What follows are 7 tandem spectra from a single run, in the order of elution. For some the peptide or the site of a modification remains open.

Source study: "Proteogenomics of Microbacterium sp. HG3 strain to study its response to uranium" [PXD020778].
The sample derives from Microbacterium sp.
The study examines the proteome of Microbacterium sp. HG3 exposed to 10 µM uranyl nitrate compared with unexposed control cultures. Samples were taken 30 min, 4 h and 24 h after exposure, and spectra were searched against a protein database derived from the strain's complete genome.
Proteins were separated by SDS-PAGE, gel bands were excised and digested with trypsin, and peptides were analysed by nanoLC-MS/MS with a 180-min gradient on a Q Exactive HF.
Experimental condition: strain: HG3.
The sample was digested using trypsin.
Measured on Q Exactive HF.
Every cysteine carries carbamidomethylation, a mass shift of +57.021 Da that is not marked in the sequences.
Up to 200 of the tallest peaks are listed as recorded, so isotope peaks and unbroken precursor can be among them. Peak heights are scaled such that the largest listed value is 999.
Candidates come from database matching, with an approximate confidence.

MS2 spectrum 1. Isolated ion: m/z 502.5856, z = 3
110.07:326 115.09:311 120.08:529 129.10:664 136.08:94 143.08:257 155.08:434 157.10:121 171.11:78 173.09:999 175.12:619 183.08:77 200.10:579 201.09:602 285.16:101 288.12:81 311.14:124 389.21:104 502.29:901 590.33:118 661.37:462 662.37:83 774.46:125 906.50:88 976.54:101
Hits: no confident match

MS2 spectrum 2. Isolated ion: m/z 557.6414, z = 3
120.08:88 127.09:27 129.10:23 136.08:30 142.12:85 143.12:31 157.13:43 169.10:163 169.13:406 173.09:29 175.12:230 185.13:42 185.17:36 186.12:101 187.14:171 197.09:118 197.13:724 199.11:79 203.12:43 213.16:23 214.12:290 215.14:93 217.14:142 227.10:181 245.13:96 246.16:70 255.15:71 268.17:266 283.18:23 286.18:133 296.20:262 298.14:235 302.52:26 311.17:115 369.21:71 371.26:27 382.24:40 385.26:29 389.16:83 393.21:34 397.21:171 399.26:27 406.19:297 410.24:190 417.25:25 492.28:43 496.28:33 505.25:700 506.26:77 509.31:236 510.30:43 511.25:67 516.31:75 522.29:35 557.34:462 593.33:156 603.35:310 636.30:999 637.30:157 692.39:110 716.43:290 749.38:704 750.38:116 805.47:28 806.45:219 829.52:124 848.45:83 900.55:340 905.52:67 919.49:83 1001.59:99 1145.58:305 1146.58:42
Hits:
- VLVVDDEANLSDLLR: weak, 60%
- other: weak, 40%
Fragment annotation: {"175.12": "y1", "516.31": "y4", "603.35": "y5", "716.43": "y6", "1145.58": "y10", "213.16": "b2", "185.17": "a2", "1146.58": "y10 isotope"}

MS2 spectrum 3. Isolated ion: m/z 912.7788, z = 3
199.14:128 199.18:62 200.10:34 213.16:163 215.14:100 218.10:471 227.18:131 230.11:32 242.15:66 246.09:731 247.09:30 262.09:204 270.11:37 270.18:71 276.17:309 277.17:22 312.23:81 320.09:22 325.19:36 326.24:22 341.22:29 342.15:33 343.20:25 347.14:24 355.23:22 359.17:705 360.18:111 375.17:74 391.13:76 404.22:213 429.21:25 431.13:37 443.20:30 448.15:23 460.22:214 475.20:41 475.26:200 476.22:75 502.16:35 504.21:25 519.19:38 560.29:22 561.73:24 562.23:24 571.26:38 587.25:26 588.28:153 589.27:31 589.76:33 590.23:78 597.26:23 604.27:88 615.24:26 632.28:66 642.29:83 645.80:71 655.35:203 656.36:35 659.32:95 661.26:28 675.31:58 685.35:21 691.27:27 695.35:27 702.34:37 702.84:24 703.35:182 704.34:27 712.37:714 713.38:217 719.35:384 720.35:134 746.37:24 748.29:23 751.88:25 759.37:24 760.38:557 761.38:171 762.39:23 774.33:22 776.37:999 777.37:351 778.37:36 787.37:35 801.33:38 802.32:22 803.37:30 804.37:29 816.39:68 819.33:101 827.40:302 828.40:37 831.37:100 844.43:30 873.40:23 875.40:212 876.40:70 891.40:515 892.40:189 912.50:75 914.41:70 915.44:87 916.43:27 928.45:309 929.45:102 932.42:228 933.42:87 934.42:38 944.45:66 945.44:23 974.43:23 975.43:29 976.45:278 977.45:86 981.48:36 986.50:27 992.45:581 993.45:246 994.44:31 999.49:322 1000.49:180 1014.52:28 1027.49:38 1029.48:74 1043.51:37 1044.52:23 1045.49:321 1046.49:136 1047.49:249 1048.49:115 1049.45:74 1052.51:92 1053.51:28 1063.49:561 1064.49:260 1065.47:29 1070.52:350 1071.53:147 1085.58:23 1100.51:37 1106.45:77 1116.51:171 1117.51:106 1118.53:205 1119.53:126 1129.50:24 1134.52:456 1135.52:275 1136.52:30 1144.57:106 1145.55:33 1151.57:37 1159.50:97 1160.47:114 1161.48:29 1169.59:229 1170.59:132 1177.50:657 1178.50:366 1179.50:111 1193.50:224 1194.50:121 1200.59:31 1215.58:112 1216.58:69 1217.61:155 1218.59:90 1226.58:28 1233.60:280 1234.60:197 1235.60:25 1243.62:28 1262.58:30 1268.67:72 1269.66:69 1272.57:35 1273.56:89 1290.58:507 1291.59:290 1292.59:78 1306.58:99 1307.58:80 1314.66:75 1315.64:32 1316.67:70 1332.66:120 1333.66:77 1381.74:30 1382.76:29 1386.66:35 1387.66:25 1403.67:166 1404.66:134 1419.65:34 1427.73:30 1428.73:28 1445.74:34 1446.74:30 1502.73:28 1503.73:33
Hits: none found
Seems to contain ions of: NM(ox)ITGAAQM(ox)DGAILVVAATDGPMAQTR/3 at m/z 912.44, with b2 262.09, y2 276.17, b3 375.17, y3 404.22, y4 475.26, b4 476.22, b6 604.27, b7 675.31, y6 703.35, y7 760.38, b8 803.37, y8 875.40, y9 976.45, y10 1047.49, y11 1118.53, b12 1193.50, b13 1306.58, y13 1316.67, b14 1419.65

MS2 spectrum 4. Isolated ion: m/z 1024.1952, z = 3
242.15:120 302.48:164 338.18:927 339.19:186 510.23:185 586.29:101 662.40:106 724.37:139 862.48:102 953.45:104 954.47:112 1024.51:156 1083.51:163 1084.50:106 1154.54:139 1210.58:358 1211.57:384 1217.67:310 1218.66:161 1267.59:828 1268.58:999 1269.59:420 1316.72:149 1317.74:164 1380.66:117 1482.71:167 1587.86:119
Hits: no confident match
Seems to contain ions of: LQLAHVAEAQGVVAAETIGGAETQTLGDYR/3 at m/z 1023.53, with b2 242.15, y2 338.18, y4 510.23, b6 662.40, y6 724.37, b8 862.48, y11 1210.58, b12 1217.67, y12 1267.59, b16 1587.86

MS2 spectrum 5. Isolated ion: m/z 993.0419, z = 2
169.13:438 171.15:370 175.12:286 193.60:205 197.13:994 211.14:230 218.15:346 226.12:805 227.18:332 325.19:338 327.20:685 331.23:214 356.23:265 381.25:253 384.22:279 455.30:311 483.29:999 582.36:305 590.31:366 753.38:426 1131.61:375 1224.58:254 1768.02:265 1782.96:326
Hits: unidentified

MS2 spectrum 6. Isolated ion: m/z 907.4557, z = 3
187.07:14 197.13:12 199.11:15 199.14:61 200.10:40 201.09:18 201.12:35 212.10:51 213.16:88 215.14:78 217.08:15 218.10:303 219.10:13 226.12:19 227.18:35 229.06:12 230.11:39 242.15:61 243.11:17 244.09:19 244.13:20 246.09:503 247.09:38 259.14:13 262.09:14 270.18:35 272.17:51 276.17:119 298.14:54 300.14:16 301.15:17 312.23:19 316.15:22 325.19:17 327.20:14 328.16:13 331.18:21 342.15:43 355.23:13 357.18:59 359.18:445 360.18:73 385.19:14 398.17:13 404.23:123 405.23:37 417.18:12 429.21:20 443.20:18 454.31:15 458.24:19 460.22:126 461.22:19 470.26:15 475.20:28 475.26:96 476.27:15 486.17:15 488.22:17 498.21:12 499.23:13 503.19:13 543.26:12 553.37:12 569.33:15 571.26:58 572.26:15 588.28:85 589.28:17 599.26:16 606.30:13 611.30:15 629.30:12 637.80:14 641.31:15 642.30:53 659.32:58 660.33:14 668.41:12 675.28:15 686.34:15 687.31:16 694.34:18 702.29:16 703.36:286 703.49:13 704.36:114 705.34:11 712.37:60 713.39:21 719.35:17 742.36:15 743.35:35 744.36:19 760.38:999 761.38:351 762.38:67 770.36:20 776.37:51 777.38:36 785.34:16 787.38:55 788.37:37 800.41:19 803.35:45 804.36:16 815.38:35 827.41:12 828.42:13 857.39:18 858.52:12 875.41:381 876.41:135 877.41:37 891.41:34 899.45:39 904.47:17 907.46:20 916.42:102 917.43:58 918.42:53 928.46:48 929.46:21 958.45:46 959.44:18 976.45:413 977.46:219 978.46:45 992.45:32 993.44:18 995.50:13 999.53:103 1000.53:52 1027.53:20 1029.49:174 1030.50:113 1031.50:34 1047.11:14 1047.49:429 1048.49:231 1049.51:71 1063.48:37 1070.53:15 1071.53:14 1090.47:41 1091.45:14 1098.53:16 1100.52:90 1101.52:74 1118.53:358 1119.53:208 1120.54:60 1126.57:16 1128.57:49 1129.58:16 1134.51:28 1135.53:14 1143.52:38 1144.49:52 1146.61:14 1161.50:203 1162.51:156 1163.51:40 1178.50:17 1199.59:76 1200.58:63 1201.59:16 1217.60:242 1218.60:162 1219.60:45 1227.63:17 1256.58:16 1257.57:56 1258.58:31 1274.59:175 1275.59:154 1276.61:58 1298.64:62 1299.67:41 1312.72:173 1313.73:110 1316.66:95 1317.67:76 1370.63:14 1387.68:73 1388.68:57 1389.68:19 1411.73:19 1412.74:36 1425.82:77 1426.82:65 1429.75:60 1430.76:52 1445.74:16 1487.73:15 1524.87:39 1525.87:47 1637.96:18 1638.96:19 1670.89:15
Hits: unidentified
Seems to contain ions of: NMITGAAQM(ox)DGAILVVAATDGPMAQTR/3 at m/z 907.11, with b2 246.09, y2 276.17, b3 359.18, y3 404.23, b4 460.22, y4 475.26, b6 588.28, y5 606.30, b7 659.32, y6 703.36, y7 760.38, b8 787.38, y8 875.41, y9 976.45, y10 1047.49, y11 1118.53, y12 1217.60, y13 1316.66, y14 1429.75, y17 1670.89

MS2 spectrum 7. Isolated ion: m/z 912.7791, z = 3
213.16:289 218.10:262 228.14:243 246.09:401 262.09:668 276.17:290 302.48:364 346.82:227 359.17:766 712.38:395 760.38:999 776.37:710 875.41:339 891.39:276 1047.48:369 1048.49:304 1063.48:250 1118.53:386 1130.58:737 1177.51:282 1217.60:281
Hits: unassigned